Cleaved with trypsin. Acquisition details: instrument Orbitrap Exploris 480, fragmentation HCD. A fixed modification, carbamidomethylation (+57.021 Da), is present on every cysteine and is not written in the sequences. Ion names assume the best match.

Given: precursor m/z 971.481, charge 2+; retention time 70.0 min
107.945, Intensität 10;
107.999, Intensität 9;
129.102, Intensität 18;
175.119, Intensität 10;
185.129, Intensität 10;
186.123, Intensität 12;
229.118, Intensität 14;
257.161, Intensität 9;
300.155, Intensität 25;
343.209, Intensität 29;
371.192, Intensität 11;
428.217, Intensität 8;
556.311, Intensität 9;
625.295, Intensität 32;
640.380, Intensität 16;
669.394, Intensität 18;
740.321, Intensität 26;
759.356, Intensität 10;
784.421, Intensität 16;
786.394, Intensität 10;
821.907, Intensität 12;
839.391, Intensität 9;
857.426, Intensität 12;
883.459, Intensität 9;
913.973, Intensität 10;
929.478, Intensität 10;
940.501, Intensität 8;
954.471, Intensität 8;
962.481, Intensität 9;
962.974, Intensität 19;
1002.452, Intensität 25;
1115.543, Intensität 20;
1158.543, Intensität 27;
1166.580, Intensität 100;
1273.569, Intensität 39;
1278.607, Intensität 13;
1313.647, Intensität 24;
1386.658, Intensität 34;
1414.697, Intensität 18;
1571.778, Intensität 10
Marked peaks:
175.119: y1+
625.295: y5+
740.321: y6+
839.391: y7+
1002.452: y8+
1158.543: y10+
1273.569: y11+
1386.658: y12+
1571.778: y14+
786.394: y14++
821.907: y15++
857.426: y16++
913.973: y17++
229.118: b2+
300.155: b3+
371.192: b4+
428.217: b5+
556.311: b6+
669.394: b7+
784.421: b8+
962.481: prec-H2O++
962.974: prec-NH3++
185.129: int(LA)
186.123: int(GK)
257.161: int(AGK)
Candidate: DLAAGKIDGVYVN(deam)SEYAR
Confidence: 99%
Other candidates: none found
Theoretical neutral mass: 1940.9480 Da
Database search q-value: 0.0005